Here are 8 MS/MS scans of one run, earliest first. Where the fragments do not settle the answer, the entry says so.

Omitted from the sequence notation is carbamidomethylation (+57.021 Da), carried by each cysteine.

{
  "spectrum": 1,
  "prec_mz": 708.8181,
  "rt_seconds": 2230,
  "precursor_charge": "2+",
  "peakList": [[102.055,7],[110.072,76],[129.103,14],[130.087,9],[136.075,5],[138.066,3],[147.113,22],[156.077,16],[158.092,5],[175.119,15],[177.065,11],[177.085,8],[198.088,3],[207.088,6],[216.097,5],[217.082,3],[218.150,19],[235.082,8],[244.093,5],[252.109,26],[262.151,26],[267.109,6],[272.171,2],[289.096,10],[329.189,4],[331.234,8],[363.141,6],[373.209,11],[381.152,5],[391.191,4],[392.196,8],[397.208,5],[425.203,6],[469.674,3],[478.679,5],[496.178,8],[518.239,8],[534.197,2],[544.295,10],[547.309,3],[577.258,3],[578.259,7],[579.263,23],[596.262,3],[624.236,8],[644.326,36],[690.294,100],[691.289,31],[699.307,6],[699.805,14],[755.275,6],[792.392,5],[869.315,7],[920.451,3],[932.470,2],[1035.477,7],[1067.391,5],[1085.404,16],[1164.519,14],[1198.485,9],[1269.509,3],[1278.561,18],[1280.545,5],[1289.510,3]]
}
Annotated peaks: 147.113 [y1+ +K]; 218.150 [y2+ +A]; 331.234 [y3+ +L]; 547.309 [y5+ +SE]; 792.392 [y7+ +MN]; 920.451 [y8+ +Q]; 1035.477 [y9+ +D]; 518.239 [y9++]; 1164.519 [y10+ +E]; 1278.561 [y11+ +N]; 252.109 [b2+ +HN]; 381.152 [b3+ +E]; 496.178 [b4+ +D]; 624.236 [b5+ +Q]; 755.275 [b6+ +M]; 869.315 [b7+ +N]; 478.679 [b8++ +S]; 1085.404 [b9+ +E]; 1198.485 [b10+ +L]; 1269.509 [b11+ +A]; 129.103 [y1-H2O+]; 130.087 [y1-NH3+]; 644.326 [y6-NH3+]; 235.082 [b2-NH3+]; 363.141 [b3-H2O+]; 469.674 [b8-H2O++]; 1067.391 [b9-H2O+]; 534.197 [b9-H2O++]; 699.307 [precursor-H2O++]; 699.805 [precursor-NH3++]; 216.097 [internal-NE-CO]; 217.082 [internal-SE]; 244.093 [internal-NE]; 102.055 [imm E]; 110.072 [imm H]
Putative peptide: HNEDQMNSELAK selected as M+1 (99%)
Elemental formula: C56H90N18O23S
Neutral mass: 1415.622 Da (M+1 peak)

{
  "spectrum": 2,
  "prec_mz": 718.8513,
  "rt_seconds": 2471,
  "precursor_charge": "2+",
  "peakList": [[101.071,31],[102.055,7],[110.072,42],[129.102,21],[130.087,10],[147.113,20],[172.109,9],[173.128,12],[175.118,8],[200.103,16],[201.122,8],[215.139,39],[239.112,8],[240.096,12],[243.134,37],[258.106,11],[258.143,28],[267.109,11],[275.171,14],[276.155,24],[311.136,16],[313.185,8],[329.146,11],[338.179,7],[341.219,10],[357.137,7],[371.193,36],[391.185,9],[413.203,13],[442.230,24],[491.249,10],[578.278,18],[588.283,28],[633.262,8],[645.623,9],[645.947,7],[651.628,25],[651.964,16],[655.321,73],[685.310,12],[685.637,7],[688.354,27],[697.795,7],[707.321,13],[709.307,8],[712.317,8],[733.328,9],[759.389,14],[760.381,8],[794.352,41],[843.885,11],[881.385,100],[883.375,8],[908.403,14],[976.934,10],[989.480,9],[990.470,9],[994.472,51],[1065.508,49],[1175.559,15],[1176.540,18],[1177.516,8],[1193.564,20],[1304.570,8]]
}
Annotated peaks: 147.113 [y1+ +K]; 275.171 [y2+ +Q]; 491.249 [y4+ +SE]; 578.278 [y5+ +S]; 707.321 [y6+ +E]; 794.352 [y7+ +S]; 881.385 [y8+ +S]; 994.472 [y9+ +L]; 1065.508 [y10+ +A]; 1193.564 [y11+ +Q]; 243.134 [b2+ +IE]; 371.193 [b3+ +Q]; 442.230 [b4+ +A]; 129.102 [y1-H2O+]; 130.087 [y1-NH3+]; 258.143 [y2-NH3+]; 1175.559 [y11-H2O+]; 1176.540 [y11-NH3+]; 588.283 [y11-H2O++]; 215.139 [a2+]; 172.109 [internal-QA-CO]; 173.128 [internal-LS-CO]; 200.103 [internal-QA]; 201.122 [internal-LS]; 240.096 [internal-EQ-H2O]; 258.106 [internal-EQ]; 311.136 [internal-EQA-H2O]; 313.185 [internal-QAL]; 329.146 [internal-EQA]; 101.071 [imm Q]; 102.055 [imm E]
Putative peptide: IEQALSSESSEQK selected as M+1 (99%)
Elemental formula: C58H98N16O26
Neutral mass: 1435.688 Da (M+1 peak)

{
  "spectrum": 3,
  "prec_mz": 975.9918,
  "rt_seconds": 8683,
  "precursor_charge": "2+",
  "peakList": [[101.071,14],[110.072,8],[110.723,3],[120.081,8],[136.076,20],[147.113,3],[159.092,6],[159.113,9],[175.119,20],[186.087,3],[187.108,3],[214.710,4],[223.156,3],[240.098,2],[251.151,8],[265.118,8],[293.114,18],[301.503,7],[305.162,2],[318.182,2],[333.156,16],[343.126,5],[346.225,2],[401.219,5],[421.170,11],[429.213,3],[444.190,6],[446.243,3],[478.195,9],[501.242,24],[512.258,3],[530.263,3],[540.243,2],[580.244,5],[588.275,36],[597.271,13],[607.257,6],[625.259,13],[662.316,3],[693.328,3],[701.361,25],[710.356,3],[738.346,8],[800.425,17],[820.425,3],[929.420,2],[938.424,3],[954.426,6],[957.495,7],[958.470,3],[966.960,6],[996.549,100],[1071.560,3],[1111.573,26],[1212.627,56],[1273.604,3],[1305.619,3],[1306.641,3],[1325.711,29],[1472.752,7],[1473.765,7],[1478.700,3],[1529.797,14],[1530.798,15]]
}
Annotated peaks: 175.119 [y1+ +R]; 501.242 [y4+ +PND]; 588.275 [y5+ +S]; 701.361 [y6+ +L]; 800.425 [y7+ +V]; 996.549 [y9+ +PV]; 1111.573 [y10+ +D]; 1212.627 [y11+ +T]; 1325.711 [y12+ +I]; 1529.797 [y14+ +GF]; 293.114 [b2+ +YE]; 421.170 [b3+ +Q]; 478.195 [b4+ +G]; 625.259 [b5+ +F]; 738.346 [b6+ +I]; 954.426 [b8+ +TD]; 820.425 [y15-H2O++]; 607.257 [b5-H2O+]; 265.118 [a2+]; 597.271 [a5+]; 710.356 [a6+]; 966.960 [precursor-NH3++]; 186.087 [internal-QG]; 318.182 [internal-GFI]; 333.156 [internal-QGF]; 446.243 [internal-QGFI]; 101.071 [imm Q]; 120.081 [imm F]; 136.076 [imm Y]; 1530.798 [y14+ M+1]
Putative peptide: YEQGFITDPVVLSPNDR selected as M+1 (90%)
Elemental formula: C87H132N22O29
Neutral mass: 1949.969 Da (M+1 peak)

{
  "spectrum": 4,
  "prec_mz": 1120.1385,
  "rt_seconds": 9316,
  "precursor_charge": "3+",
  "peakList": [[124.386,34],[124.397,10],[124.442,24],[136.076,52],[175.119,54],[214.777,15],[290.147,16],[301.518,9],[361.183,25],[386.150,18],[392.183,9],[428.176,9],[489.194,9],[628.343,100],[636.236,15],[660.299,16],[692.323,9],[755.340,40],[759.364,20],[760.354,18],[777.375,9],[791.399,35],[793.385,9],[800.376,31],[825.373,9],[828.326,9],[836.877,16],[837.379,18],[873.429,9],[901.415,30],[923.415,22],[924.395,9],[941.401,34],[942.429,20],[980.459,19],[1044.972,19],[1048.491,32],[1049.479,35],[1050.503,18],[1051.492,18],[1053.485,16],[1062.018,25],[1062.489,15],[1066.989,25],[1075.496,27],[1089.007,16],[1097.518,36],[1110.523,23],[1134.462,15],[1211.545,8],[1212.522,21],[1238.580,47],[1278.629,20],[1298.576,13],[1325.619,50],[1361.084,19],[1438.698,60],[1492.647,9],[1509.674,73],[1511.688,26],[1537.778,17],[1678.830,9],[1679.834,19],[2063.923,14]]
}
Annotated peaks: 800.376 [y7+]; 901.415 [y8+ +T]; 1048.491 [y9+ +F]; 1211.545 [y10+ +Y]; 1298.576 [y11+ +S]; 1509.674 [y13+ +PN]; 755.340 [y13++]; 836.877 [y14++ +Y]; 2063.923 [y17+ +YLN(deam)]; 1492.647 [y24++]; 489.194 [b5+]; 636.236 [b6+ +M(ox)]; 1134.462 [b10+]; 392.183 [y7-NH3++]; 942.429 [y16-NH3++]; 386.150 [internal-PCQ]; 136.076 [imm Y]; 837.379 [y14++ M+1]
Putative peptide: SSAQDM(ox)PCQICYLN(deam)YPNSYFTGLECGHK selected as M+1 (65%); else SSAQDM(ox)PCQICYLNYPNSYFTGLECGHK selected as M+2 (25%)
The 1 Da shift has two readings: isotope or deamidation.
Neutral mass: 3357.394 Da (M+1 peak)

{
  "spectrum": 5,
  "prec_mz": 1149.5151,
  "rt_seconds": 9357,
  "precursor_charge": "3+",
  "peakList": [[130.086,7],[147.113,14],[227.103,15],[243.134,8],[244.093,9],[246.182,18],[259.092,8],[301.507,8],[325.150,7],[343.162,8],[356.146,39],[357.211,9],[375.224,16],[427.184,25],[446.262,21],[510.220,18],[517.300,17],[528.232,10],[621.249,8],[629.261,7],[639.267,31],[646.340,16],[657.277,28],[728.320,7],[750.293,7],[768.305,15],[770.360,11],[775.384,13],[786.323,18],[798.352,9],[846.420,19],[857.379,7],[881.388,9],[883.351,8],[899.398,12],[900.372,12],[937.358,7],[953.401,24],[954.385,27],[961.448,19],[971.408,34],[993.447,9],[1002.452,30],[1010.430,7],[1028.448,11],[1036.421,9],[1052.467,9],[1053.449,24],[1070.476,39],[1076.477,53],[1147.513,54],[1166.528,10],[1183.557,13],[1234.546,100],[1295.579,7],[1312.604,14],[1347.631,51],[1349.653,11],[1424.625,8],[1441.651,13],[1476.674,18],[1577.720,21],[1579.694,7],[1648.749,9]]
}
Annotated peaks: 147.113 [y1+ +K]; 246.182 [y2+ +V]; 375.224 [y3+ +E]; 446.262 [y4+ +A]; 517.300 [y5+ +A]; 646.340 [y6+ +E]; 775.384 [y7+ +E]; 846.420 [y8+ +A]; 961.448 [y9+ +D]; 1076.477 [y10+ +D]; 1147.513 [y11+ +A]; 1234.546 [y12+ +S]; 1347.631 [y13+ +L]; 1476.674 [y14+ +E]; 1577.720 [y15+ +T]; 1648.749 [y16+ +A]; 1002.452 [y19++ +PEE]; 244.093 [b2+ +EN]; 343.162 [b3+ +V]; 786.323 [b7+]; 900.372 [b8+ +N]; 971.408 [b9+ +A]; 1070.476 [b10+ +V]; 1183.557 [b11+ +L]; 1312.604 [b12+ +E]; 1441.651 [b13+ +E]; 130.086 [y1-NH3+]; 357.211 [y3-H2O+]; 993.447 [y19-H2O++]; 325.150 [b3-H2O+]; 883.351 [b8-NH3+]; 953.401 [b9-H2O+]; 954.385 [b9-NH3+]; 1052.467 [b10-H2O+]; 1053.449 [b10-NH3+]; 1166.528 [b11-NH3+]; 1295.579 [b12-NH3+]; 1424.625 [b13-NH3+]; 227.103 [internal-EP]; 243.134 [internal-LE]; 259.092 [internal-EE]; 356.146 [internal-EEP]; 427.184 [internal-PEEA]; 528.232 [internal-PEEAT]; 657.277 [internal-PEEATE]
Putative peptide: ENVENAENAVLEEPEEATELSADDAEEAAEVK selected as M+2 (99%)
Elemental formula: C141H222N36O64
Neutral mass: 3445.523 Da (M+2 peak)

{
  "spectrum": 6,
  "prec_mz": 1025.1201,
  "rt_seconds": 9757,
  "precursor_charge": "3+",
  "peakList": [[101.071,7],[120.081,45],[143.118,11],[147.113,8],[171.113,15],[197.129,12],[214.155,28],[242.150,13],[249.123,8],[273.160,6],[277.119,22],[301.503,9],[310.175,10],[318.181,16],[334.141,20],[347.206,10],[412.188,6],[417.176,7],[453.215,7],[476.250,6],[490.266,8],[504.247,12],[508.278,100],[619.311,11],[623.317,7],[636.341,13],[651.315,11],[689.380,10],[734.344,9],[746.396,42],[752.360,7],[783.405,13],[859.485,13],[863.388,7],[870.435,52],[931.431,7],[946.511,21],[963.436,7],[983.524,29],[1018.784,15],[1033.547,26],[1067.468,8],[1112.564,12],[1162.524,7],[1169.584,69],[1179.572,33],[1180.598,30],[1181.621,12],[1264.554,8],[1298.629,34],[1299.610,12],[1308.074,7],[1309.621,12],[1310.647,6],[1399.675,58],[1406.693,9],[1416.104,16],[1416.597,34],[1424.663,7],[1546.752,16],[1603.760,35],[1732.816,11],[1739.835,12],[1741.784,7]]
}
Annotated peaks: 347.206 [y3+ +ATR]; 689.380 [y6+ +GWV]; 746.396 [y7+ +G]; 859.485 [y8+ +L]; 946.511 [y9+ +S]; 1033.547 [y10+ +S]; 1180.598 [y11+ +F]; 1739.835 [y16+]; 1162.524 [y21++]; 1264.554 [y23++ +GF]; 1308.074 [y24++ +S]; 1416.104 [y26++ +SE]; 242.150 [b2+ +QL]; 508.278 [y10-H2O++]; 101.071 [a1+]; 214.155 [a2+]; 1018.784 [precursor-H2O+++]; 120.081 [imm F]; 1416.597 [y26++ M+1]
Putative peptide: QLSESGFCTGHEPDSMEFSSLGGWVATR selected as M+1 (90%)
Elemental formula: C131H194N36O46S2
Neutral mass: 3072.338 Da (M+1 peak)

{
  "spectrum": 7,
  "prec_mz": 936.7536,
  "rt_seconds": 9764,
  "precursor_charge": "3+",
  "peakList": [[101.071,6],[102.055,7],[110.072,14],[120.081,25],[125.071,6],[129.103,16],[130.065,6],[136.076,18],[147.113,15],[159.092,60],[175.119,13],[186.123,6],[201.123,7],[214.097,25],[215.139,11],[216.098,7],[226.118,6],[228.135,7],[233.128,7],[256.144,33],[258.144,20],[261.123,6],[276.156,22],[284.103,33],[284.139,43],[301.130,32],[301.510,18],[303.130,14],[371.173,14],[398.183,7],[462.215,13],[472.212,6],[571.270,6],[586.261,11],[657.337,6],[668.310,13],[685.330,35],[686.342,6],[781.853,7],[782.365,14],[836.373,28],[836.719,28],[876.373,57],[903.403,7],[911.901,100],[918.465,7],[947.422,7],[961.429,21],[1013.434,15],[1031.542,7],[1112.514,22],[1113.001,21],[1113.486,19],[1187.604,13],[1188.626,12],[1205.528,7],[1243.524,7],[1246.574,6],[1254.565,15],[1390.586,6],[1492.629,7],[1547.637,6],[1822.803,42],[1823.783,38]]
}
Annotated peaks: 147.113 [y1+ +K]; 276.156 [y2+ +E]; 462.215 [y4+ +AD]; 876.373 [y8+]; 1013.434 [y9+ +H]; 1243.524 [y11+ +TE]; 1390.586 [y12+ +F]; 781.853 [y14++ +AT]; 1822.803 [y16+ +PY]; 911.901 [y16++]; 961.429 [y17++ +V]; 1112.514 [y20++ +STN]; 1205.528 [y21++ +W]; 836.373 [y22+++ +P]; 301.130 [b2+ +WN]; 398.183 [b3+ +P]; 129.103 [y1-H2O+]; 258.144 [y2-H2O+]; 903.403 [y16-NH3++]; 284.103 [b2-NH3+]; 216.098 [internal-TN]; 233.128 [internal-PY-CO]; 256.144 [internal-PW-CO]; 261.123 [internal-PY]; 284.139 [internal-PW]; 303.130 [internal-STN]; 371.173 [internal-PWS]; 586.261 [internal-PWSTN]; 685.330 [internal-PWSTNV]; 102.055 [imm E]; 110.072 [imm H]; 120.081 [imm F]; 136.076 [imm Y]; 159.092 [imm W]
Putative peptide: WNPWSTNVPYATFTEHPMADADEK selected as M+1 (95%)
Elemental formula: C127H175N31O40S
Neutral mass: 2807.239 Da (M+1 peak)

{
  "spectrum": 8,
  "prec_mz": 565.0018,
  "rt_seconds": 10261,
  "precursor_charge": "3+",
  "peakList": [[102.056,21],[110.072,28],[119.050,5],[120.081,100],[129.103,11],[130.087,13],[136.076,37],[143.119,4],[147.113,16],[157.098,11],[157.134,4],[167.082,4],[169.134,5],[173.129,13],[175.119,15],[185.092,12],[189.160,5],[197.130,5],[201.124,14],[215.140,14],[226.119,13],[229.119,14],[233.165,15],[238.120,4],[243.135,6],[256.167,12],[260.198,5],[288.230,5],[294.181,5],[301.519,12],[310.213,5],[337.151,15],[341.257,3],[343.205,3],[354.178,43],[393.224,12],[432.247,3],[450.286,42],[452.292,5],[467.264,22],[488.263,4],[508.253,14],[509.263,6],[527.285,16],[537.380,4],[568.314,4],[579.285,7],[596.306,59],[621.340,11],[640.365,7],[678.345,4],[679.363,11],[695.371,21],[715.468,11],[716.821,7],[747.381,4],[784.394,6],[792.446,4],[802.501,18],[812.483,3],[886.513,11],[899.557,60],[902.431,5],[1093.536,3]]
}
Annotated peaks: 147.113 [y1+ +K]; 260.198 [y2+ +I]; 715.468 [y7+]; 802.501 [y8+ +S]; 899.557 [y9+ +P]; 450.286 [y9++]; 226.119 [b2+ +(+26)-QA]; 354.178 [b3+ +Q]; 467.264 [b4+ +I]; 596.306 [b5+ +E]; 695.371 [b6+ +V]; 129.103 [y1-H2O+]; 130.087 [y1-NH3+]; 337.151 [b3-NH3+]; 579.285 [b5-NH3+]; 678.345 [b6-NH3+]; 568.314 [a5+]; 527.285 [internal-PSASAL]; 102.056 [imm E]
Putative peptide: (+26)-QAQIEVVPSASALIIK (90%)
Neutral mass: 1691.984 Da

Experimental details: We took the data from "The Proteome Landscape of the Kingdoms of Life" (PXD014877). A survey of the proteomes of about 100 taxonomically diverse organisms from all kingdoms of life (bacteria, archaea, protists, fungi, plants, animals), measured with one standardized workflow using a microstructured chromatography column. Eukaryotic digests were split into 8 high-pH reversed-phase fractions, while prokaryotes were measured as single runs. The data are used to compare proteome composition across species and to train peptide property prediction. Automated in-StageTip (PreOmics iST) lysis, reduction and alkylation at 95 °C, trypsin/LysC digestion; eukaryotic peptides fractionated into 8 high-pH reversed-phase fractions; nanoLC on uPAC micropillar columns, label-free DDA on Q Exactive HF-X. The sample: organism: Gallus gallus; fraction: high-pH fraction 7. Cleaved with trypsin. The technique used to fragment the peptides was HCD.